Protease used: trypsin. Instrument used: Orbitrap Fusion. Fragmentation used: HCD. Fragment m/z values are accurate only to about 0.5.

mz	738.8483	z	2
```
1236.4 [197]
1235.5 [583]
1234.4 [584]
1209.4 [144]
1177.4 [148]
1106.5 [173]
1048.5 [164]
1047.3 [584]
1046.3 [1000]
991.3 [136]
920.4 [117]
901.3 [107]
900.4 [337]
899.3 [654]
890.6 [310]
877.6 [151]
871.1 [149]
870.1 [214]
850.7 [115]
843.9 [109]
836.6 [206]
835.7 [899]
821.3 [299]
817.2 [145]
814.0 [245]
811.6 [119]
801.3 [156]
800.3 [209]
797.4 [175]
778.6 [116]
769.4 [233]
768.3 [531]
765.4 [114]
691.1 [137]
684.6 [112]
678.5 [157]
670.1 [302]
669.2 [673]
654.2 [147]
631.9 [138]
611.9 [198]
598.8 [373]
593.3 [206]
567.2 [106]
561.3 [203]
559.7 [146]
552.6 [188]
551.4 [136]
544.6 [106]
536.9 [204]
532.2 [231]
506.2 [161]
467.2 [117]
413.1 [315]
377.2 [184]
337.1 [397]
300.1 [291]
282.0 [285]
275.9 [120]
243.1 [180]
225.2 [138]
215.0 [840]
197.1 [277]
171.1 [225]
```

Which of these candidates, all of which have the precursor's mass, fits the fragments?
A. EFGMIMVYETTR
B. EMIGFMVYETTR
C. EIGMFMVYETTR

Best fit: C
Count of matched b and y ions: 6 for A, 8 for B and 11 for C.

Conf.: confident, 99%
Peak identities: 215.0 a2 | 243.1 b2 | 275.9 y2 | 282.0 b3-H2O | 300.1 b3 | 377.2 y3 | 413.1 b4-H2O | 506.2 y4 | 669.2 y5 | 670.1 y5+i | 768.3 y6 | 769.4 y6+i | 899.3 y7 | 900.4 y7+i | 1046.3 y8 | 1047.3 y8+i | 1177.4 y9 | 1234.4 y10